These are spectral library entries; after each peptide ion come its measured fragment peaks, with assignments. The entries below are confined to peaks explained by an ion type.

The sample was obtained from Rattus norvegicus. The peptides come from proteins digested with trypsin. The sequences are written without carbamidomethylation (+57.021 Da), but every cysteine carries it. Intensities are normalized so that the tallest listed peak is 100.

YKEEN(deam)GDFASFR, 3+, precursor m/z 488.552
102.055   5 immonium E | 112.087   3 immonium R-NH3 | 120.081   100 immonium F | 136.075   27 immonium Y | 145.060   2 internal N(deam)G-CO | 158.092   8 y1-NH3+ | 159.076   1 internal AS | 173.055   4 internal N(deam)G | 175.118   23 y1+ | 191.117   4 internal FA-CO |
207.112   11 internal SF-CO | 217.096   1 internal SF-H2O | 219.112   2 internal FA | 231.097   2 internal EE-CO | 235.107   9 internal SF | 240.133   2 internal KE-H2O | 241.081   3 internal EE-H2O | 258.144   1 internal KE | 259.092   1 internal EE | 263.102   2 internal DF |
275.138   2 b2-NH3+ | 288.082   4 internal N(deam)GD | 292.165   5 b2+ | 305.160   7 y2-NH3+ | 322.186   6 y2+ | 392.192   3 y3-NH3+ | 409.218   33 y3+ | 421.206   3 b3+ | 462.244   3 y4-H2O+ | 463.226   2 y4-NH3+ |
480.255   32 y4+ | 550.251   1 b4+ | 627.322   8 y5+ | 665.275   1 b5+ | 742.349   1 y6+ | 837.322   5 b7+
Reliability: very high

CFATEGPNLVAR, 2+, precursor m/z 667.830
102.055   6 immonium E | 120.081   24 immonium F | 133.043   26 a1+ | 158.092   4 y1-NH3+ | 175.119   22 y1+ | 229.129   5 y2-NH3+ | 246.156   9 y2+ | 280.111   100 a2+ | 308.106   30 b2+ | 325.187   5 internal PNL |
345.223   6 y3+ | 379.143   20 b3+ | 709.396   4 y7-NH3+ | 726.424   43 y7+ | 837.454   4 y8-H2O+ | 855.467   18 y8+ | 956.515   29 y9+ | 1009.540   4 y10-H2O+ | 1027.551   33 y10+
Reliability: very high

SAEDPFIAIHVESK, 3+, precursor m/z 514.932
102.055   17 immonium E | 110.071   27 immonium H | 120.081   58 immonium F | 129.102   22 y1-H2O+ | 130.086   12 y1-NH3+ | 131.081   100 a2+ | 147.112   15 y1+ | 159.076   41 b2+ | 173.092   10 y3-H2O++ | 185.091   7 internal DP-CO |
199.071   6 internal ES-H2O | 201.086   7 internal AE | 209.139   6 internal HV-CO | 213.086   8 internal DP | 217.082   4 internal ES | 217.133   36 internal PF-CO | 227.066   7 internal ED-H2O | 234.144   17 y2+ | 237.134   7 internal HV | 245.076   7 internal ED |
245.128   27 internal PF | 251.149   7 internal IH | 322.186   15 internal AIH | 345.176   6 y3-H2O+ | 348.166   7 internal HVE-H2O | 350.218   5 internal IHV | 358.211   5 internal PFI | 360.154   7 internal DPF | 363.186   5 y3+ | 366.176   5 internal HVE |
421.254   8 internal AIHV | 429.249   7 internal PFIA | 435.270   5 internal IAIH | 462.255   9 y4+ | 599.313   15 y5+ | 712.396   6 y6+ | 783.433   18 y7+ | 896.517   10 y8+ | 1043.583   4 y9+
Reliability: very high

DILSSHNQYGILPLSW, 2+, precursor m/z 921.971
101.071   29 immonium Q | 110.071   87 immonium H | 136.075   87 immonium Y | 159.091   85 immonium W | 201.123   52 a2+ | 205.097   57 y1+ | 229.117   20 b2+ | 274.118   19 y2-H2O+ | 280.164   54 internal PLS-H2O | 292.128   100 y2+ |
298.175   96 internal PLS | 502.264   43 y4+ | 767.363   24 b7+ | 895.422   24 b8+ | 1058.479   21 b9+ | 1115.509   68 b10+ | 1228.589   56 b11+ | 1341.669   24 b12+
Reliability: very high

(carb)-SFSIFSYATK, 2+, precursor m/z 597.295
103.050   4 a1+ | 120.081   100 immonium F | 129.102   12 y1-H2O+ | 130.086   6 y1-NH3+ | 131.045   6 b1+ | 136.075   18 immonium Y | 147.112   11 y1+ | 173.092   3 internal AT | 173.128   7 internal SI-CO | 201.123   7 internal SI |
207.112   25 internal FS-CO | 217.097   5 internal FS-H2O | 223.107   3 internal SY-CO | 230.149   4 y2-H2O+ | 233.164   2 internal IF-CO | 235.107   12 internal FS | 248.160   14 y2+ | 251.102   4 internal SY | 260.102   12 b2-H2O+ | 261.159   2 internal IF |
278.113   5 b2+ | 301.186   3 y3-H2O+ | 304.128   16 internal SYA-H2O | 319.197   11 y3+ | 322.138   5 internal SYA | 330.180   3 internal FSI-H2O | 337.149   1 a3+ | 347.134   21 b3-H2O+ | 348.191   3 internal FSI | 365.144   3 b3+ |
380.159   6 internal FSY-H2O | 398.170   4 internal FSY | 423.186   1 internal SYAT | 435.224   2 internal SIFS | 460.219   2 b4-H2O+ | 469.208   2 internal FSYA | 482.260   6 y4+ | 551.281   1 y5-H2O+ | 569.291   9 y5+ | 716.359   13 y6+ |
829.443   4 y7+ | 916.475   5 y8+
Reliability: high